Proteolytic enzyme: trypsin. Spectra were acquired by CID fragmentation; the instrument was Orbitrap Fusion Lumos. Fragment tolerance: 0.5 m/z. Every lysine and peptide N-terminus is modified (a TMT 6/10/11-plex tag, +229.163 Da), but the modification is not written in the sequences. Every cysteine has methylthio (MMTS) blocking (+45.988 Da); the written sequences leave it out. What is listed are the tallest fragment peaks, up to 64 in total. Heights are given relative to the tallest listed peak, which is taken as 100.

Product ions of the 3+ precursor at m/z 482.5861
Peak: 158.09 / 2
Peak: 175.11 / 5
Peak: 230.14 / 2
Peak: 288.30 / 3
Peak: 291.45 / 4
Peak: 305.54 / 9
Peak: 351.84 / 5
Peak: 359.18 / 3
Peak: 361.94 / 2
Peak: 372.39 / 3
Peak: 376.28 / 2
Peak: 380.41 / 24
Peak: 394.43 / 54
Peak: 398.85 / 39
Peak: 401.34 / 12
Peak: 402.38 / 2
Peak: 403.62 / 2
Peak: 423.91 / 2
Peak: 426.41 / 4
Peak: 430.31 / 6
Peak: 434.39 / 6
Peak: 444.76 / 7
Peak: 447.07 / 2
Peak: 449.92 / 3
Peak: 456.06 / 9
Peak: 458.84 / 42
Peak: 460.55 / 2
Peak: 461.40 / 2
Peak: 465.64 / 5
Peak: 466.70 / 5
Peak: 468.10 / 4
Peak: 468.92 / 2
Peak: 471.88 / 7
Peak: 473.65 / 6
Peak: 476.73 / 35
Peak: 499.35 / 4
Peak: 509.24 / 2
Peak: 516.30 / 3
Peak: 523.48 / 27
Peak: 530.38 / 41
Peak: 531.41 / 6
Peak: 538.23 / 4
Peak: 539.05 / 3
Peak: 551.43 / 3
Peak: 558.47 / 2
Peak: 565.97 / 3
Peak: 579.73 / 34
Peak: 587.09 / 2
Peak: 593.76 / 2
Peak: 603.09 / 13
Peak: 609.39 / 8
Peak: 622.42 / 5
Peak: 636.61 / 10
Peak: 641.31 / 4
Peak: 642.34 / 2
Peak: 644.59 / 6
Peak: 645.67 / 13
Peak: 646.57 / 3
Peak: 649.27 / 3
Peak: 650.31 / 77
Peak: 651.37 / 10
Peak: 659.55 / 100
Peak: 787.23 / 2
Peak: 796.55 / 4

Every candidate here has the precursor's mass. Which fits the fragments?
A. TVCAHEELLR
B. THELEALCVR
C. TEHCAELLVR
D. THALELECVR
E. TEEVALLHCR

The answer is A.

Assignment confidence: 0.99
Interpreted peaks: y1 = 175.11, y2 = 288.30, y3 = 401.34, y4 = 530.38, y5 = 659.55, y6 = 796.55, y6++ = 398.85, y7++ = 434.39, y9++ = 558.47, b2 = 430.31, b4 = 650.31, b5++ = 394.43, b6++ = 458.84, b7++ = 523.48, b8++ = 579.73, b9++ = 636.61, precursor-H2O+++ = 476.73, y4 isotope = 531.41, b4 isotope = 651.37